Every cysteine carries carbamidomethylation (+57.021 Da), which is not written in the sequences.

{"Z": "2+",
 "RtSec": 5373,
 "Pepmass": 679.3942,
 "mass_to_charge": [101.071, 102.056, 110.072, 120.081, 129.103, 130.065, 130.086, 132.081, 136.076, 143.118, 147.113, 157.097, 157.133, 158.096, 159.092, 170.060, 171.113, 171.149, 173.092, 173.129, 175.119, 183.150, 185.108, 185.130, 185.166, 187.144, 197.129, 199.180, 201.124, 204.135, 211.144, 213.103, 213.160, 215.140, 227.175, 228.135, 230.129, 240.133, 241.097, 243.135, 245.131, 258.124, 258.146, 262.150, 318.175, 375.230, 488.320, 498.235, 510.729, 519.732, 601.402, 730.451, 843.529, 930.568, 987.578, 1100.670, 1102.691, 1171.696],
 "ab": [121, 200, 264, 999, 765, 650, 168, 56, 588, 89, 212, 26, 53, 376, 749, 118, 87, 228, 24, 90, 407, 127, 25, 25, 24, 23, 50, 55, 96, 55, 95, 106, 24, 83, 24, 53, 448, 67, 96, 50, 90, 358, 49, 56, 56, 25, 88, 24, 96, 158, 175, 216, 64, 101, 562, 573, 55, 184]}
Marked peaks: y1 at 175.119; y2 at 262.150; y3 at 375.230; y4 at 488.320; y5 at 601.402; y6 at 730.451; y7 at 843.529; y8 at 930.568; y9 at 987.578; y10 at 1100.670; y11 at 1171.696; b2 at 258.124; a2 at 230.129; int LGS-H2O at 240.133; int LGS at 258.146; immonium E at 102.056; immonium W at 159.092
Proposed peptides: {"WALGSIEILLSR": 0.99}
Elemental formula: C63H104N16O17; Error: -2.0 ppm; Explained intensity: 40%; Observed mass: 1356.774 Da

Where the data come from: In terms of species, the sample is from Arabidopsis thaliana. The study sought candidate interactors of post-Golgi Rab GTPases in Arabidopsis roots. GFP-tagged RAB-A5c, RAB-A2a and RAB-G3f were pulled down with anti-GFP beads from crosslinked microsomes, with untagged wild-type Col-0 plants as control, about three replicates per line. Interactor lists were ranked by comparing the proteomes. Sample conditions: strain: Col-0; material: roots; treatment: naphthyl acetic acid; dose: 5 µM; time: 3 days after treatment (17 days growth); medium: 0.3x Murashige and Skoog, 1% sucrose, liquid; extract: anti-GFP co-immunoprecipitation of crosslinked microsomes. Protein digestion was performed with trypsin. The data come from Q Exactive.